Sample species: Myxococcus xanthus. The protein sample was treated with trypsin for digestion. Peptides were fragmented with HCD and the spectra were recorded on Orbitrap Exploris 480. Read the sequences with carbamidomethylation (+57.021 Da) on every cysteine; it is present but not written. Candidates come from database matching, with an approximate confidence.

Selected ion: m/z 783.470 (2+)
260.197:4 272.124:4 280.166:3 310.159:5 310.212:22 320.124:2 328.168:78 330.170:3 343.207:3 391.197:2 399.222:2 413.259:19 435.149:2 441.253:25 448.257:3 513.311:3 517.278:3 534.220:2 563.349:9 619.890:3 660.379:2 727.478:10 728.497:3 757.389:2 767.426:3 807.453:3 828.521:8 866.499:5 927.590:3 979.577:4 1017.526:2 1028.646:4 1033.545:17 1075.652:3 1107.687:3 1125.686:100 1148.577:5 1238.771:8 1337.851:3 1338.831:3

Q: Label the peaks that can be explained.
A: y2 = 260.197, y7 = 727.478, y8 = 828.521, y9 = 927.590, y10 = 1028.646, y11 = 1125.686, y11++ = 563.349, y12 = 1238.771, y12++ = 619.890, y13 = 1337.851, b3 = 328.168, b4 = 441.253, y11-H2O = 1107.687, b3-H2O = 310.159, a4 = 413.259, int PVI = 310.212, int PTVT = 399.222

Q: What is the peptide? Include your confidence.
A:
* MPVIPTVTPTGLVLK | very high, 99%